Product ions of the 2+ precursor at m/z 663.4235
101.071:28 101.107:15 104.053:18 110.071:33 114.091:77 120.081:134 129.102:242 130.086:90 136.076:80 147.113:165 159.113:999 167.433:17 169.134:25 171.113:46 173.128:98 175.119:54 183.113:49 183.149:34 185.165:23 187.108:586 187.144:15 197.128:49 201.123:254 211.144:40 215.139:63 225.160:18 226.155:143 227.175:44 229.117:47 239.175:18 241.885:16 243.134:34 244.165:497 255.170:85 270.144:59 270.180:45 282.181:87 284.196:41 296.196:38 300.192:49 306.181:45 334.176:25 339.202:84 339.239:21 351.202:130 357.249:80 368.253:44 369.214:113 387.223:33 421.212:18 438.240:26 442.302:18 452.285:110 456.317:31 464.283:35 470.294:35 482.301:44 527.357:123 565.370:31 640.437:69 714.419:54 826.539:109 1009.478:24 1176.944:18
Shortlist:
* SVLSLSVIGLLPK	99%
Modified residues: none
Bonds covered: 9 of 12
Taxon: Priestia megaterium
Measured neutral mass: 1324.832 Da
Stretches of unproven order: S1-V2, S6-V7, G9-L10
Ion assignments:
147.113 → y1
244.165 → y2
357.249 → y3
527.357 → y5
640.437 → y6
826.539 → y8
187.108 → b2
300.192 → b3
387.223 → b4
129.102 → y1-H2O
130.086 → y1-NH3
226.155 → y2-H2O
339.239 → y3-H2O
282.181 → b3-H2O
369.214 → b4-H2O
482.301 → b5-H2O
159.113 → a2
171.113 → int. IG
173.128 → int. LS-CO
183.113 → int. LS-H2O
183.149 → int. LP-CO
201.123 → int. LS
211.144 → int. LP
227.175 → int. LL
270.180 → int. VIG
284.196 → int. IGL
101.107 → imm(K)

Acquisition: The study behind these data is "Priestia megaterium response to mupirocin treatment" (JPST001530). Organism(s): Priestia megaterium NBRC 15308 = ATCC 14581. Experimental condition: strain: NBRC 15308 (ATCC 14581). Peptides were produced with trypsin as the protease. Mass spectrometer: Q Exactive.